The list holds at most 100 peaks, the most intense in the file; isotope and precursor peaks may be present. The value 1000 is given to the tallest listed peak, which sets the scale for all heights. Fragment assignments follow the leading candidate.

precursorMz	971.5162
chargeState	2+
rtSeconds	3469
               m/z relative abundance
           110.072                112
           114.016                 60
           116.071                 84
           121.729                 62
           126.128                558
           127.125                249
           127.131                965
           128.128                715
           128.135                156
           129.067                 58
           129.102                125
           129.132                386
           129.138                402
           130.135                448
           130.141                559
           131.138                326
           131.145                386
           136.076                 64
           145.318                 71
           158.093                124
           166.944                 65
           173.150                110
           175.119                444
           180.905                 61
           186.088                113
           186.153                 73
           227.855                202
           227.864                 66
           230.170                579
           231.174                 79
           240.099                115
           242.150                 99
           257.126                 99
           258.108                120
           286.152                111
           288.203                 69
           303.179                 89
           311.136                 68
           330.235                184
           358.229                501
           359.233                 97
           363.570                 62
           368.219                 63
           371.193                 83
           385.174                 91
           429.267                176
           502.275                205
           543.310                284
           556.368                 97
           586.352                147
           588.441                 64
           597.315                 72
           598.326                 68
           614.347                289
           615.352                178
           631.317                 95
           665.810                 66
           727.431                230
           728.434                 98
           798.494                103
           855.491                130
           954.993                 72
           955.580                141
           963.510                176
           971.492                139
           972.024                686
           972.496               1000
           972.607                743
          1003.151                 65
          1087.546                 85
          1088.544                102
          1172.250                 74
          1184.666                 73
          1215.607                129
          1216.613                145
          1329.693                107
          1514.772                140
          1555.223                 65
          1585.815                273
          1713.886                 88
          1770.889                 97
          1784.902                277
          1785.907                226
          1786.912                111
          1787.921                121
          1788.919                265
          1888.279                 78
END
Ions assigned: [(126.128, "reporter"), (127.125, "reporter"), (127.131, "reporter"), (128.128, "reporter"), (128.135, "reporter"), (129.132, "reporter"), (129.138, "reporter"), (130.135, "reporter"), (130.141, "reporter"), (131.138, "reporter"), (131.145, "reporter"), (158.093, "y(1)-NH3"), (175.119, "y(1)"), (230.170, "whole tag"), (231.174, "whole tag M+1"), (257.126, "ANA internal"), (286.152, "y(2)-NH3"), (303.179, "y(2)"), (330.235, "a(1)"), (358.229, "b(1)"), (359.233, "b(1) M+1"), (371.193, "LQE internal"), (429.267, "b(2)"), (502.275, "y(4)"), (543.310, "b(3)"), (586.352, "a(4)"), (597.315, "b(4)-NH3"), (614.347, "b(4)"), (615.352, "b(4) M+1"), (631.317, "y(5)"), (727.431, "b(5)"), (728.434, "b(5) M+1"), (855.491, "b(6)"), (1087.546, "y(9)"), (1088.544, "y(9) M+1"), (1215.607, "y(10)"), (1216.613, "y(10) M+1")]
Sequence: (+229.16)-QANALQSQLQEAQQR
Confidence: confident, 99%
Next best: none found
Mods: a TMT 6/10/11-plex tag on the N-terminus | Elemental formula: C77[13C]4H137N26[15N]O28 | Monoisotopic mass: 1941.0231 Da | Matched intensity: 57% | Bonds covered: 10 of 14 | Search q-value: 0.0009 | Order taken from the database: S7-Q10, A12-Q13

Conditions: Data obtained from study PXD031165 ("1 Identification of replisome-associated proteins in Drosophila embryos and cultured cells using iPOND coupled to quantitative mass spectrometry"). Derived from Drosophila melanogaster. Recorded for this sample: extract: iPOND streptavidin pull-down of EdU-labelled nascent chromatin; multiplexed conditions: EdU pulse and thymidine chase replicates. Enzyme used for proteolysis: trypsin. These are HCD spectra.